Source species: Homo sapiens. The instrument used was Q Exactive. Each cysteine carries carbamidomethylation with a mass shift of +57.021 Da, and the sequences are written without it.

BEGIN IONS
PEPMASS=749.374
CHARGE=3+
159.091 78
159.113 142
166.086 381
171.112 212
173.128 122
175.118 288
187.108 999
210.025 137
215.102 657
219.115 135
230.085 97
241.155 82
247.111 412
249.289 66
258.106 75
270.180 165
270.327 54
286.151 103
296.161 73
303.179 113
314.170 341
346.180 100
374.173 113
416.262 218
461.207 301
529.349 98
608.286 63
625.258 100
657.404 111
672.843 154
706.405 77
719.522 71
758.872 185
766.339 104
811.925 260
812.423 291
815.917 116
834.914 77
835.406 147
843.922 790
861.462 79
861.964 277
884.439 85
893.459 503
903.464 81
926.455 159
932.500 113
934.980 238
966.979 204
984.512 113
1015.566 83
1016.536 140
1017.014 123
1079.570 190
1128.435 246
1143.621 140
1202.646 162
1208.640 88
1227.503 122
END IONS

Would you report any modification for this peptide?
Yes, list oxidation on M4 and oxidation on M14.

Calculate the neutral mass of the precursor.
2245.100 Da [(m/z − 1.00728) × 3].

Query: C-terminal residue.
Residue: arginine (R).

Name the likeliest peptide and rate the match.
DVVM[Oxidation]VGLGDHQFQM[Oxidation]QLLQR
Probability: 0.99

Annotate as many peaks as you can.
int GL 171.112 | y1 175.118 | a2 187.108 | b2 215.102 | int VM[Oxidation]-CO 219.115 | int VM[Oxidation] 247.111 | int VGL 270.180 | y2-NH3 286.151 | b3-H2O 296.161 | y2 303.179 | b3 314.170 | int VVM[Oxidation] 346.180 | y3 416.262 | b4 461.207 | y4 529.349 | y5 657.404 | y10(2+) 672.843 | y12(2+) 758.872 | y14-CH4SO(2+) 811.925 | y14-CH4SO(2+) isotope 812.423 | y14-H2O(2+) 834.914 | y14-NH3(2+) 835.406 | y14(2+) 843.922 | y15-CH4SO(2+) 861.462 | y15(2+) 893.459 | y7 932.500 | y16-CH4SO(2+) 934.980 | y16(2+) 966.979 | y8-CH4SO 1015.566 | y8 1079.570 | y9-CH4SO 1143.621

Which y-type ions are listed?
y1, y2, y3, y4, y5, y7, y8, y10, y12, y14, y15 and y16.

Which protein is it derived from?
Condensin-2 complex subunit G2 (NCAPG2, Q86XI2), residues 890 to 908.

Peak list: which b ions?
b2, b3 and b4.